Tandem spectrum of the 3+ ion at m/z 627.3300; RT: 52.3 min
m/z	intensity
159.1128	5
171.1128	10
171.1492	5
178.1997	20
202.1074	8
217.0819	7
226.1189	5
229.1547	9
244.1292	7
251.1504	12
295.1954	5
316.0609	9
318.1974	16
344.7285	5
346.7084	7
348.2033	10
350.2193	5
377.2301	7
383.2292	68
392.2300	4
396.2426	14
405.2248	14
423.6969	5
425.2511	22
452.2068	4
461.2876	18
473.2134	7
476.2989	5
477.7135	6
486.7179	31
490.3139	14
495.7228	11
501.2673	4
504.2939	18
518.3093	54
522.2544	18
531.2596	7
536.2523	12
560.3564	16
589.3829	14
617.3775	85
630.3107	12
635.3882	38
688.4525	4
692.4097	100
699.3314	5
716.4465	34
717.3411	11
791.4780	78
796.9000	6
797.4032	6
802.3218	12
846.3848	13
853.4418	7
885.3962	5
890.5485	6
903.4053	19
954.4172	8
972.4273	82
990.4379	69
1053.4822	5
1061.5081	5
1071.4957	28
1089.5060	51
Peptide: GLDKSESEGSVVGPLHLVG
ID confidence: 99%
Modified residues: none; Monoisotopic mass: 1878.9687 Da; Matched intensity: 63%; Cleavages seen: 13 of 18; Species: Physcomitrium patens; Order not fixed by the main ion series: G1-L2, D3-S5, P14-L15, V18-G19
Fragment ions:
425.2511: y4
635.3882: y6
318.1974: y6^2+
692.4097: y7
346.7084: y7^2+
791.4780: y8
396.2426: y8^2+
890.5485: y9
171.1128: b2
501.2673: b5
630.3107: b6
717.3411: b7
846.3848: b8
423.6969: b8^2+
903.4053: b9
452.2068: b9^2+
990.4379: b10
495.7228: b10^2+
1089.5060: b11
796.9000: b16^2+
853.4418: b17^2+
699.3314: b7-18
885.3962: b9-18
972.4273: b10-18
486.7179: b10-18^2+
1071.4957: b11-18
536.2523: b11-18^2+
1061.5081: a11
217.0819: SE internal
244.1292: DK internal
251.1504: LH internal
348.2033: PLH internal
350.2193: HLV internal
405.2248: GPLH internal
461.2876: PLHL internal
560.3564: PLHLV internal
797.4032: b16^2+ isotope

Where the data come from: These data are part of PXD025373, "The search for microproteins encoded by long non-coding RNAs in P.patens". The sample analysed here came from Physcomitrium patens. Sample details: material: gametophore; extract: endogenous peptides. Protease: none. Setup: Q Exactive HF, HCD.